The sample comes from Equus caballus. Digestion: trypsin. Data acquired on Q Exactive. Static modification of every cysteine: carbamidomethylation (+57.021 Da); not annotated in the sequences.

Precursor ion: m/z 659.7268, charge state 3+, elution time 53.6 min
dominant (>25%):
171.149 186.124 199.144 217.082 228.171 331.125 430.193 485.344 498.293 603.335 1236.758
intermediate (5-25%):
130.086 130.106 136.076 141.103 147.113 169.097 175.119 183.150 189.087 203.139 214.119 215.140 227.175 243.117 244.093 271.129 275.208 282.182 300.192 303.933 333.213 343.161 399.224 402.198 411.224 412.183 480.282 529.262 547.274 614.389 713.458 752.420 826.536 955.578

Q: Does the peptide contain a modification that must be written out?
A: None.

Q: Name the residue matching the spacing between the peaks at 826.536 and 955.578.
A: The distance between the peaks is 129.042, which fits the residue mass of glutamate (E), 129.043.

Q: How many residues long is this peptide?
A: 18 residues long.

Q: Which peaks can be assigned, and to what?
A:
- 130.09: y1-NH3
- 147.11: y1
- 171.15: a2
- 199.14: b2
- 275.21: y2
- 282.18: int(IPA)
- 331.13: int(SEN)
- 343.16: int(ENV)
- 411.22: int(PALE)
- 430.19: int(VSEN)
- 485.34: y4
- 529.26: b5
- 614.39: y5
- 713.46: y6
- 826.54: y7
- 955.58: y8
- 1236.76: y11

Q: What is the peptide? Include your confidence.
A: VVSENVIPALELVEPIKK [almost certain, 99%]

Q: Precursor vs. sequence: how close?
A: Since the calculated m/z is 659.7259, the error works out to +1.4 ppm.

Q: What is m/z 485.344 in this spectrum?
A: m/z 485.344 is identified as y4, representing the last 4 residues (PIKK), charge 1+.